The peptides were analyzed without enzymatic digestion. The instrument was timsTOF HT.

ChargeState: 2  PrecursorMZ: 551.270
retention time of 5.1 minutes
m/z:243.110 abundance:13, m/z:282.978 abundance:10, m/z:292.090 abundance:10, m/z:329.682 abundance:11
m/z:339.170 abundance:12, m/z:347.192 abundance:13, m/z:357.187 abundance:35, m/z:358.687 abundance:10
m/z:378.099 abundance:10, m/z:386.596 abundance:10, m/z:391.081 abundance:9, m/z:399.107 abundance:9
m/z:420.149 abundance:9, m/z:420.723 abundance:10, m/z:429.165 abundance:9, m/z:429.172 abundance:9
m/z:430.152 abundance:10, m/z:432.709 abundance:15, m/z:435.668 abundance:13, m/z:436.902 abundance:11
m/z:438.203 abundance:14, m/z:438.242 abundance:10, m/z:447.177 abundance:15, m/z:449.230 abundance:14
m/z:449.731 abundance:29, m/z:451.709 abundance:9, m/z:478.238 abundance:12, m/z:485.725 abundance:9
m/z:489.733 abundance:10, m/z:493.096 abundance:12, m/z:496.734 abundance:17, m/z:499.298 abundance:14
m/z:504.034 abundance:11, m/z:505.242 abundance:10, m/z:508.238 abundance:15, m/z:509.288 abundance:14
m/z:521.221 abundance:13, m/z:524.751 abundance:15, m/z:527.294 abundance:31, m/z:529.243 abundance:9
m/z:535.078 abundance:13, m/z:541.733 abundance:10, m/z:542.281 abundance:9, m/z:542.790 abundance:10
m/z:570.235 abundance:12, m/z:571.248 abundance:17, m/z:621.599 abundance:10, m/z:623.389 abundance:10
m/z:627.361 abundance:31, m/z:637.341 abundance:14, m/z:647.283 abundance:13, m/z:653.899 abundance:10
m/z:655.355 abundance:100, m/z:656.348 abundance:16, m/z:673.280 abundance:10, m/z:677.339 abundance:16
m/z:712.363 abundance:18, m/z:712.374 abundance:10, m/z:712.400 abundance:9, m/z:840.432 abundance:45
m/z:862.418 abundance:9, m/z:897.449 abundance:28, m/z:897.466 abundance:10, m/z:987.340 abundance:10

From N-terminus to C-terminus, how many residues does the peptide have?
11 residues long.

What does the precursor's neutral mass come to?
1100.525 Da, from (m/z − 1.00728) × 2.

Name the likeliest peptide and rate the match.
EARVAQGQGEG (0.99)

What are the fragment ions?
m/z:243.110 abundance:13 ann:int. GQG, m/z:282.978 abundance:10 ann:?, m/z:292.090 abundance:10 ann:?, m/z:329.682 abundance:11 ann:?
m/z:339.170 abundance:12 ann:?, m/z:347.192 abundance:13 ann:?, m/z:357.187 abundance:35 ann:b3, m/z:358.687 abundance:10 ann:?
m/z:378.099 abundance:10 ann:?, m/z:386.596 abundance:10 ann:?, m/z:391.081 abundance:9 ann:?, m/z:399.107 abundance:9 ann:?
m/z:420.149 abundance:9 ann:?, m/z:420.723 abundance:10 ann:b8²⁺, m/z:429.165 abundance:9 ann:?, m/z:429.172 abundance:9 ann:y5-H2O
m/z:430.152 abundance:10 ann:y5-NH3, m/z:432.709 abundance:15 ann:?, m/z:435.668 abundance:13 ann:?, m/z:436.902 abundance:11 ann:?
m/z:438.203 abundance:14 ann:?, m/z:438.242 abundance:10 ann:b4-H2O, m/z:447.177 abundance:15 ann:y5, m/z:449.230 abundance:14 ann:b9²⁺
m/z:449.731 abundance:29 ann:?, m/z:451.709 abundance:9 ann:?, m/z:478.238 abundance:12 ann:y10-NH3²⁺, m/z:485.725 abundance:9 ann:?
m/z:489.733 abundance:10 ann:?, m/z:493.096 abundance:12 ann:?, m/z:496.734 abundance:17 ann:?, m/z:499.298 abundance:14 ann:a5
m/z:504.034 abundance:11 ann:?, m/z:505.242 abundance:10 ann:b10-NH3²⁺, m/z:508.238 abundance:15 ann:?, m/z:509.288 abundance:14 ann:b5-H2O
m/z:521.221 abundance:13 ann:?, m/z:524.751 abundance:15 ann:?, m/z:527.294 abundance:31 ann:b5, m/z:529.243 abundance:9 ann:?
m/z:535.078 abundance:13 ann:?, m/z:541.733 abundance:10 ann:?, m/z:542.281 abundance:9 ann:?, m/z:542.790 abundance:10 ann:?
m/z:570.235 abundance:12 ann:?, m/z:571.248 abundance:17 ann:?, m/z:621.599 abundance:10 ann:?, m/z:623.389 abundance:10 ann:?
m/z:627.361 abundance:31 ann:a6, m/z:637.341 abundance:14 ann:b6-H2O, m/z:647.283 abundance:13 ann:?, m/z:653.899 abundance:10 ann:?
m/z:655.355 abundance:100 ann:b6, m/z:656.348 abundance:16 ann:?, m/z:673.280 abundance:10 ann:?, m/z:677.339 abundance:16 ann:?
m/z:712.363 abundance:18 ann:?, m/z:712.374 abundance:10 ann:b7, m/z:712.400 abundance:9 ann:?, m/z:840.432 abundance:45 ann:b8
m/z:862.418 abundance:9 ann:?, m/z:897.449 abundance:28 ann:b9, m/z:897.466 abundance:10 ann:?, m/z:987.340 abundance:10 ann:?

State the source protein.
NADH dehydrogenase [ubiquinone] 1 beta subcomplex subunit 7 (Ndufb7, Q9CR61), residues 119 to 129.